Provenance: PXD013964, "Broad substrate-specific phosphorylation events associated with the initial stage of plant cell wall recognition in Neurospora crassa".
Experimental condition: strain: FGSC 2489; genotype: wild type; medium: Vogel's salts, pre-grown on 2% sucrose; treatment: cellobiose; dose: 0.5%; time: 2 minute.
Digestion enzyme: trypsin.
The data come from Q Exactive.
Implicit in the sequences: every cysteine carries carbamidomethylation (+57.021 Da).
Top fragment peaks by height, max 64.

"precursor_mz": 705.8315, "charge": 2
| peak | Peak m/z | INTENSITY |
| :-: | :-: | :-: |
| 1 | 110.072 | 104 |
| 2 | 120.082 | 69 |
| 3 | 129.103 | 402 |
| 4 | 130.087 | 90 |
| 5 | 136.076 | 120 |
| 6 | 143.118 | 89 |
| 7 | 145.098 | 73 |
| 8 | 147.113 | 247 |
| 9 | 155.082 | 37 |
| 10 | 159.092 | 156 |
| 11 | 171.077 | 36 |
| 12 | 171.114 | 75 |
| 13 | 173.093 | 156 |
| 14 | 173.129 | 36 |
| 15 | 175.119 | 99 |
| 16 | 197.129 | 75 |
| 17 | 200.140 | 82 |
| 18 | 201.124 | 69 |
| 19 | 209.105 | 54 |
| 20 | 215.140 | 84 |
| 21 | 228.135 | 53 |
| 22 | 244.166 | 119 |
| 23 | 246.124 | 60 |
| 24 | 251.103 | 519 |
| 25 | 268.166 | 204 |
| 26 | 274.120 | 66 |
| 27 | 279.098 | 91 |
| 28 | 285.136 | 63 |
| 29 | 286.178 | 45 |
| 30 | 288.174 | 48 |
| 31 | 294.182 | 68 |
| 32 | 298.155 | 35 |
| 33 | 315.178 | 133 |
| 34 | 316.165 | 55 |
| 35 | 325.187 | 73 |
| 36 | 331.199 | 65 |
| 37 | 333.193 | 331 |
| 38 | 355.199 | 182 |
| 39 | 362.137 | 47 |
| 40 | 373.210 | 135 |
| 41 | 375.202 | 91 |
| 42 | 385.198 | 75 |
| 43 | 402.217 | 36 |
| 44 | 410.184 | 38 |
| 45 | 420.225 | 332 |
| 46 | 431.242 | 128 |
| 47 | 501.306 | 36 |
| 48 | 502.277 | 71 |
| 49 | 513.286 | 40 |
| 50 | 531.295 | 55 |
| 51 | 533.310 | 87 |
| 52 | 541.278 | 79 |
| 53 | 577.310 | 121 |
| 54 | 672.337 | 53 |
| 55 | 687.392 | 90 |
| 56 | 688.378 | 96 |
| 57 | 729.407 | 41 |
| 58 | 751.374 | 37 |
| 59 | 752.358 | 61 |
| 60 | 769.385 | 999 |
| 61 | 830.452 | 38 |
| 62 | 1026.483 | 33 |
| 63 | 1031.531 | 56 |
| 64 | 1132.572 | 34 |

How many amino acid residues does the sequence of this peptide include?
Peptide length = 12 residues.

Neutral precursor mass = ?
Neutral mass = 2 × (m/z − 1.00728) = 1409.648 Da.

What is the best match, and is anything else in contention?
DYTSNTNLAHFK
Assignment confidence: 90%
Also possible: n/a

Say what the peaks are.
y1+ (147.113), y2+ (294.182), y3+ (431.242), y4+ (502.277), y6+ (729.407), y7+ (830.452), y9+ (1031.531), y10+ (1132.572), b2+ (279.098), y1-H2O+ (129.103), y1-NH3+ (130.087), b3-H2O+ (362.137), a2+ (251.103), Imm-H (110.072), Imm-F (120.082), Imm-Y (136.076)

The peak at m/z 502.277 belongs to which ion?
m/z 502.277 is assigned as y4+, that is, the last 4 residues (AHFK), charge 1+.

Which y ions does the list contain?
y1, y2, y3, y4, y6, y7, y9 and y10.